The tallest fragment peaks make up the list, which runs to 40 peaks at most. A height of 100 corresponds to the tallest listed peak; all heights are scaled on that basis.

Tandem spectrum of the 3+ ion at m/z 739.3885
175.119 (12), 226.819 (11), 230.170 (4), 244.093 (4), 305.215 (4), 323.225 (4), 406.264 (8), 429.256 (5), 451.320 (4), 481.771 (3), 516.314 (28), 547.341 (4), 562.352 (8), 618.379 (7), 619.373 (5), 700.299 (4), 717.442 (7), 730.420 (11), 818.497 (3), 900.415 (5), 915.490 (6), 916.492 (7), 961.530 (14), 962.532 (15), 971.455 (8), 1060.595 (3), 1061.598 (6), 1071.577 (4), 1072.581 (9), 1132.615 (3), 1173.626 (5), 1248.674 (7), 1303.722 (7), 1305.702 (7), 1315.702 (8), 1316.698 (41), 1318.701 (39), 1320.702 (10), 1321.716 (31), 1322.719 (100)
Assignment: [TMTpro]-IEAVTGEGAIATVHADSDR [probable]
Share of listed intensity explained: 12% | Cleavages seen: 9 of 18 | Neutral mass: 2215.144 Da
Fragment ions:
175.119 12 y(1)
226.819 11 ?
230.170 4 ?
244.093 4 ?
305.215 4 tag ion
323.225 4 ?
406.264 8 ?
429.256 5 ?
451.320 4 ?
481.771 3 ?
516.314 28 ?
547.341 4 b(2)
562.352 8 ?
618.379 7 b(3)
619.373 5 ?
700.299 4 y(6)
717.442 7 b(4)
730.420 11 ?
818.497 3 b(5)
900.415 5 y(8)
915.490 6 ?
916.492 7 ?
961.530 14 ?
962.532 15 ?
971.455 8 y(9)
1060.595 3 ?
1061.598 6 ?
1071.577 4 ?
1072.581 9 ?
1132.615 3 b(9)
1173.626 5 ?
1248.674 7 ?
1303.722 7 ?
1305.702 7 ?
1315.702 8 ?
1316.698 41 ?
1318.701 39 ?
1320.702 10 ?
1321.716 31 ?
1322.719 100 ?
Likely interfering peptide: [TMTpro]-TGVGVQDVLER (2+, m/z 738.92): y(4) 516.314, b(3) 562.352, b(4) 619.373, y(8) 915.490, b(7) 961.530, b(8) 1060.595, y(10) 1071.577

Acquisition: Proteolytic enzyme: trypsin. Measured on Orbitrap Fusion Lumos.